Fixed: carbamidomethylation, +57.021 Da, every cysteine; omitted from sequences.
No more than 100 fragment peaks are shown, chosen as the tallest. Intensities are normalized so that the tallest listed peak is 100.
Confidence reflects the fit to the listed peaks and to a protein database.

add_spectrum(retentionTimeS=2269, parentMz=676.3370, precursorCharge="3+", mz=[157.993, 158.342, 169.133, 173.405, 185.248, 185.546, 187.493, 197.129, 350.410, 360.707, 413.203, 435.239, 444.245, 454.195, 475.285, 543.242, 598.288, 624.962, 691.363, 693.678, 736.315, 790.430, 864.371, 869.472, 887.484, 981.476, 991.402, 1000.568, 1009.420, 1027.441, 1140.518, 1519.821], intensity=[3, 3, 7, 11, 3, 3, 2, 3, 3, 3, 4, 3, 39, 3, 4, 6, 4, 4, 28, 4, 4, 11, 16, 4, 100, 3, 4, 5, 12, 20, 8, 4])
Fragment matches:
475.29,y4
691.36,y6 +TD
790.43,y7 +V
887.48,y8 +P
444.25,y8^2
1000.57,y9 +L
543.24,b6
864.37,b9 +TYG
1027.44,b10 +Y
1140.52,b11 +L
869.47,y8-H2O
435.24,y8-H2O^2
1009.42,b10-H2O
169.13,int. PV-CO
197.13,int. PV
413.20,int. PVTD
ID: AGN[+0.9840]N[+0.9840]AITYGYLPVTDLSQK
ID confidence: 0.80
Next best: anything else 0.20

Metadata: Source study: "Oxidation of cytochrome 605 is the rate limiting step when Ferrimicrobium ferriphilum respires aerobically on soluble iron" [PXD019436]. Sampled organism(s): Ferrimicrobium acidiphilum DSM 19497. Sample details: strain: DSM 19497; material: cells. Enzymatic digestion was performed using trypsin. Instrument: Orbitrap Fusion, HCD.